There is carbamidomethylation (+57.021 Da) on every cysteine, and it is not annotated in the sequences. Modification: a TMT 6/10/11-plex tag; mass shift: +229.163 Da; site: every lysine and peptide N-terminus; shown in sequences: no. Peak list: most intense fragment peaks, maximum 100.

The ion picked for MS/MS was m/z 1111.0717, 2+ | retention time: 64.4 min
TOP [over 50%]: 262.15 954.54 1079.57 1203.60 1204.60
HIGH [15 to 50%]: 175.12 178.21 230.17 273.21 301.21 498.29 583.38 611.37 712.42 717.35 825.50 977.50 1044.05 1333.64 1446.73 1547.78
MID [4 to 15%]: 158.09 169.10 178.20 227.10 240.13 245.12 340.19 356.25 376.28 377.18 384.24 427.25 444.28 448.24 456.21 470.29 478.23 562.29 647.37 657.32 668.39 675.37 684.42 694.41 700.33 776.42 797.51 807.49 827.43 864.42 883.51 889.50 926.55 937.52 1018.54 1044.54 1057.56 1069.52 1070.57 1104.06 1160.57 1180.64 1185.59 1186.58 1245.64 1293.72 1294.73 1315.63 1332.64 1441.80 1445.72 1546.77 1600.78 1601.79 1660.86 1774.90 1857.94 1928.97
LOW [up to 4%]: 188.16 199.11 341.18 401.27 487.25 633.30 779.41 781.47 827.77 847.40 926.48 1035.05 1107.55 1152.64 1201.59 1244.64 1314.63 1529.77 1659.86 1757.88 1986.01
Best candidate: AM(+15.99)NLTLEPEIFPAATDSR
Conf.: confident
Modified residues: oxidation on M2
Molecular formula: C94[13C]4H158N23[15N]O32S
Bonds covered: 14 of 17
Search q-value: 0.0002
From protein: Aminoacylase-1 (Acy1, Q99JW2)
Species: Mus musculus
Neutral mass: 2220.129 Da
Residues whose order the peaks leave open: P8-E9, P12-A14
Peak labels: 158.09 -> y1-NH3; 175.12 -> y1; 230.17 -> intact tag; 240.13 -> int(PAA); 245.12 -> y2-NH3; 262.15 -> y2; 273.21 -> a1; 301.21 -> b1; 340.19 -> int(LEP); 341.18 -> int(PAAT); 377.18 -> y3; 384.24 -> b2-CH4SO; 448.24 -> b2; 456.21 -> int(PAATD); 478.23 -> y4; 487.25 -> int(PEIF); 498.29 -> b3-CH4SO; 562.29 -> b3; 611.37 -> b4-CH4SO; 647.37 -> a4; 675.37 -> b4; 700.33 -> y7-NH3; 712.42 -> b5-CH4SO; 717.35 -> y7; 776.42 -> b5; 825.50 -> b6-CH4SO; 847.40 -> y8-NH3; 864.42 -> y8; 889.50 -> b6; 954.54 -> b7-CH4SO; 977.50 -> y9; 1018.54 -> b7; 1180.64 -> b9-CH4SO; 1185.59 -> y11-H2O; 1186.58 -> y11-NH3; 1203.60 -> y11; 1204.60 -> y11+i; 1244.64 -> b9; 1293.72 -> b10-CH4SO; 1294.73 -> b10-CH4SO+i; 1314.63 -> y12-H2O; 1332.64 -> y12; 1445.72 -> y13; 1546.77 -> y14; 1659.86 -> y15

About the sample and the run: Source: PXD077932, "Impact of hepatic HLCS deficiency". The biological source of the sample is Mus musculus. Conditions of this sample: run type: fraction series; material: liver; genotype: Hlcs floxed; time: 24 h fasted; tmt mix: eGFP-injected control and iCre-injected Hlcs liver knockout; fraction: 13. The protease used was trypsin. Run on Orbitrap Fusion Lumos, fragmented with HCD.